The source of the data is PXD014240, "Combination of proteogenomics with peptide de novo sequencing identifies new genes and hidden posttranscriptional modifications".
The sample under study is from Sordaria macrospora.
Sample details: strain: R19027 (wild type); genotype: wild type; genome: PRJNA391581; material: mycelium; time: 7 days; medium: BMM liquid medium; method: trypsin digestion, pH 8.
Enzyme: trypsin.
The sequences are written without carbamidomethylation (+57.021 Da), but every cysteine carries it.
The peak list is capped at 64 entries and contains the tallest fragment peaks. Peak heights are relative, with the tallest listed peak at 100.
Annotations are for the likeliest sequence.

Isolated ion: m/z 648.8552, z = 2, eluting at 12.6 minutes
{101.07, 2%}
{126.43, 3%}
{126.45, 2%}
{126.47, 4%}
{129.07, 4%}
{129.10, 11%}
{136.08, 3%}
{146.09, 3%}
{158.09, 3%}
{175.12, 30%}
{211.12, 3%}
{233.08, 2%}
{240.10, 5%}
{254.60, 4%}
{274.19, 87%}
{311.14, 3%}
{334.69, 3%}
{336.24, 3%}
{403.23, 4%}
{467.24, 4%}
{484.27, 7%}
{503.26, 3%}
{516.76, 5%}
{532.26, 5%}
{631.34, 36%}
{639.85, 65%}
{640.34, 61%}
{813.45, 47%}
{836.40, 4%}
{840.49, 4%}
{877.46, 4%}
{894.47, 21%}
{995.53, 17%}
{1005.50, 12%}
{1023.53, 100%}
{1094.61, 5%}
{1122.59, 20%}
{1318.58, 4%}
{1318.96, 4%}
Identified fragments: 1023.53 [b9] | 274.19 [y2] | 639.85 [prec-H2O(2+)] | 640.34 [prec-NH3(2+)] | 813.45 [y7] | 175.12 [y1] | 894.47 [b8] | 1122.59 [b10] | 995.53 [a9] | 1005.50 [b9-H2O] | 484.27 [b4] | 240.10 [b2-NH3] | 532.26 [y4] | 403.23 [y3] | 877.46 [b8-NH3] | 467.24 [b4-NH3] | 503.26 [b9-H2O(2+)] | 158.09 [y1-NH3] | 311.14 [b3-NH3] | 101.07 [a1]
Best hit: QQARPALEEVR (0.99)
Calculated monoisotopic mass: 1295.6946 Da
Protein match: MEI5 protein (SMACR_08410, A0A8S8ZLR3)
Neutral mass: 1295.696 Da
Residues whose order the peaks leave open: Q1-R4, P5-L7